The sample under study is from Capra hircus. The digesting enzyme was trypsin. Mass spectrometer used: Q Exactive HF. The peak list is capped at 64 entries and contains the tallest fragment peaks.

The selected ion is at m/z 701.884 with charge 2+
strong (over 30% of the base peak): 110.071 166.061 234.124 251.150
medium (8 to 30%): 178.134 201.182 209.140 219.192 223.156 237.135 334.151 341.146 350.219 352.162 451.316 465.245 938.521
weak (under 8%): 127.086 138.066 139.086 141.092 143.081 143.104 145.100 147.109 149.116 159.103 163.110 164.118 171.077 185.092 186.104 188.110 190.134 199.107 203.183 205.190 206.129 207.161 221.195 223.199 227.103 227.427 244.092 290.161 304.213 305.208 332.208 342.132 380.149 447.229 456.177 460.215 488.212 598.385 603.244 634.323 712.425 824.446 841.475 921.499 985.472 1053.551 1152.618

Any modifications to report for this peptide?
Yes - an iTRAQ 8-plex tag on K9.

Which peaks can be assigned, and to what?
451.32 -> y1; 598.39 -> y2; 712.43 -> y3; 841.48 -> y4; 938.52 -> y5; 1053.55 -> y6; 1152.62 -> y7; 251.15 -> b2; 350.22 -> b3; 465.25 -> b4; 824.45 -> y4-NH3; 921.50 -> y5-NH3; 332.21 -> b3-H2O; 447.23 -> b4-H2O; 223.16 -> a2; 199.11 -> int. PE-CO; 209.14 -> int. HV-CO; 227.10 -> int. PE; 237.14 -> int. HV; 244.09 -> int. EN; 341.15 -> int. PEN; 352.16 -> int. HVD; 488.21 -> int. PENF; 110.07 -> Imm-H

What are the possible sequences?
LHVDPENFK[iTRAQ8plex] (0.99)

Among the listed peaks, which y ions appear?
y1, y2, y3, y4, y5, y6 and y7.

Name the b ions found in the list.
b2, b3 and b4.

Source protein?
Hemoglobin subunit beta-A (P02077), residues 95 to 103; the same sequence is also encoded elsewhere (other genes: 5).